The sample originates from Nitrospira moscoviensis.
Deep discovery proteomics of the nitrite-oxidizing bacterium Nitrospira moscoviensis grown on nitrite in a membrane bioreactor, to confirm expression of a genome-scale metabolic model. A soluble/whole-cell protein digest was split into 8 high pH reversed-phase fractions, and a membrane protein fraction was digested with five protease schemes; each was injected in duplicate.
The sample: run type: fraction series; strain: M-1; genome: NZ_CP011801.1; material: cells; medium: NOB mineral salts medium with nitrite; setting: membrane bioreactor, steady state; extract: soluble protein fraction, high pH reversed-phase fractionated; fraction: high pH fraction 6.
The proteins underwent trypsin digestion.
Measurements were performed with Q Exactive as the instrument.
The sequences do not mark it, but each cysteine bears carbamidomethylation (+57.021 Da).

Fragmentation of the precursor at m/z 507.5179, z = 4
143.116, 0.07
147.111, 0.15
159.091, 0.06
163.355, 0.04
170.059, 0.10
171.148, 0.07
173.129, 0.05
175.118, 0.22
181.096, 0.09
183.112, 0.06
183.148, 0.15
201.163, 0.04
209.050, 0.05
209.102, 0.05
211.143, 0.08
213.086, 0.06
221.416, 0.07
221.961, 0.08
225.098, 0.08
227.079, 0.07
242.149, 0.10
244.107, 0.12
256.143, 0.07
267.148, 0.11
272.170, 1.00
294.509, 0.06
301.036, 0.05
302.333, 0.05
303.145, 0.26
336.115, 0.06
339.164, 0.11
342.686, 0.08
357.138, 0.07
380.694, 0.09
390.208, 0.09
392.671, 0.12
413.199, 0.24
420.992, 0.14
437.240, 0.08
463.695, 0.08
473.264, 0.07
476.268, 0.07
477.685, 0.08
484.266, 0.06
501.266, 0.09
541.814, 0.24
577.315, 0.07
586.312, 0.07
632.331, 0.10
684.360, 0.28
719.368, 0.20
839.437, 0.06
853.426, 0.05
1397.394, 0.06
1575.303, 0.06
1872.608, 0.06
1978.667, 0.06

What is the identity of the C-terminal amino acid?
Arginine [R].

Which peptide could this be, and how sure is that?
HSLREHLAGLGHSIEQSR - secure

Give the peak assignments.
175.118 = y1 +R; 390.208 = y3 +QS; 632.331 = y5 +IE; 719.368 = y6 +S; 225.098 = b2 +HS; 380.694 = b6^2; 437.240 = b7^2 +L; 501.266 = b9^2 +AG; 586.312 = b11^2 +LG; 476.268 = b4-H2O; 577.315 = b11-H2O^2

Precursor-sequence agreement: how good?
That is an error of -1.6 ppm, since the calculated m/z is 507.5187.

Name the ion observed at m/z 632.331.
m/z 632.331 represents y5, namely the last 5 residues (IEQSR), charge 1+.

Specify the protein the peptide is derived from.
Chromosome partition protein Smc (smc, A0A0K2G869), residues 865 to 882.

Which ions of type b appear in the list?
b2, b6, b7, b9 and b11.